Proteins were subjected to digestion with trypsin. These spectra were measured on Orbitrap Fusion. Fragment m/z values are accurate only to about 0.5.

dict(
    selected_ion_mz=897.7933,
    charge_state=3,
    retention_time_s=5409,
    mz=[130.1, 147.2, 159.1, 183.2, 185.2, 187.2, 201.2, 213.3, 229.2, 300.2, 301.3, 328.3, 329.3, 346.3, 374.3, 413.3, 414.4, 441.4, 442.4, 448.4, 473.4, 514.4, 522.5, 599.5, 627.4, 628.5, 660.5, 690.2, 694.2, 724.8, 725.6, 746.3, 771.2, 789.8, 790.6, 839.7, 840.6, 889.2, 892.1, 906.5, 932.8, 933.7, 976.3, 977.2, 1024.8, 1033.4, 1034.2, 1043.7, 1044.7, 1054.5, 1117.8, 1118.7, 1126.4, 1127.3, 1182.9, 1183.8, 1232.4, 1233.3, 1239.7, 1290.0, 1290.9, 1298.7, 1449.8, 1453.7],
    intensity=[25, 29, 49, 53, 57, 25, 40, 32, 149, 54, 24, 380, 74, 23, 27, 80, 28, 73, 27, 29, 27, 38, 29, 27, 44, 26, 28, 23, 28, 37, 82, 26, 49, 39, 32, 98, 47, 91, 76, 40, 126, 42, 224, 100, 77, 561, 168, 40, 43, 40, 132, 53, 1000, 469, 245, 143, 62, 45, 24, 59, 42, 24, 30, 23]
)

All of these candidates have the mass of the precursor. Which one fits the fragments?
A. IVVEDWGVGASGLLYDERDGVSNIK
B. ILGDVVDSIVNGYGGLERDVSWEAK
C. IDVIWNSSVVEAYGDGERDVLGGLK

C.

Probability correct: 99%
Matched peaks: 1126.4 -> y21²⁺ | 1033.4 -> y20²⁺ | 328.3 -> b3 | 1182.9 -> y22²⁺ | 976.3 -> y19²⁺ | 229.2 -> b2 | 932.8 -> y18²⁺ | 839.7 -> y16²⁺ or y8-H2O | 889.2 -> y17²⁺ | 725.6 -> y14²⁺ | 413.3 -> a4 | 892.1 -> parent-H2O³⁺ | 441.4 -> b4 | 1232.4 -> y23²⁺ | 1290.0 -> y24²⁺ | 159.1 -> imm. W | 627.4 -> b5 | 1043.7 -> y10 | 201.2 -> a2 | 1449.8 -> y14 | 147.2 -> y1 | 522.5 -> y10²⁺ | 442.4 -> b4+i | 374.3 -> y4 | 130.1 -> y1-NH3 | 690.2 -> y13²⁺